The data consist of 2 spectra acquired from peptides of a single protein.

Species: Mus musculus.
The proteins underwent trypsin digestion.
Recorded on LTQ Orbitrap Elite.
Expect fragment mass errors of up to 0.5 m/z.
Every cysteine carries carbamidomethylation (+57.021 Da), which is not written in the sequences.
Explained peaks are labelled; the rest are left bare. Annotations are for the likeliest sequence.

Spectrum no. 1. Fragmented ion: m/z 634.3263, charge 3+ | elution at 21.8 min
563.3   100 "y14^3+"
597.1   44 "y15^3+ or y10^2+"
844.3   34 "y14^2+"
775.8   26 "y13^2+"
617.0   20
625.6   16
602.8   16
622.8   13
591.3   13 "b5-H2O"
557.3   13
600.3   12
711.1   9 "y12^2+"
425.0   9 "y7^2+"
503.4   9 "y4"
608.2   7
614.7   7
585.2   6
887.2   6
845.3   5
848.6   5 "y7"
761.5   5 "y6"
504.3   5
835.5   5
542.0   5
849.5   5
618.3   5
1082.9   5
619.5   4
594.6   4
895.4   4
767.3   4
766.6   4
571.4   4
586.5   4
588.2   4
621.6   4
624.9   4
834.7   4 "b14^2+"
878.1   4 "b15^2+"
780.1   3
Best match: ITHEKVSEESEELRSK [0.99]

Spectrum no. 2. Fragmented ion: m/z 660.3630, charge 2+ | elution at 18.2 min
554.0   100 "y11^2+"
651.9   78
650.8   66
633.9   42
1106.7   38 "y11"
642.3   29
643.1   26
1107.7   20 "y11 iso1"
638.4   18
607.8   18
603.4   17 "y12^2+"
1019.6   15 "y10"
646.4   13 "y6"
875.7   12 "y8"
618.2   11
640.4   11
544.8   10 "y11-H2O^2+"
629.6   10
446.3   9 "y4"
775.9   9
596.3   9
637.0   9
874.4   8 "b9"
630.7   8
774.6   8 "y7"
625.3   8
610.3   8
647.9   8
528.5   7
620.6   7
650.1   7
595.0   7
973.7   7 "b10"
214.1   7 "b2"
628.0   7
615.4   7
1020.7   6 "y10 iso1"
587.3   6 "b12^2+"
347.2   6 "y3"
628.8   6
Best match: NVSGSTKAEVTVK [0.99]

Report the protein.
Titin (Ttn, A2ASS6).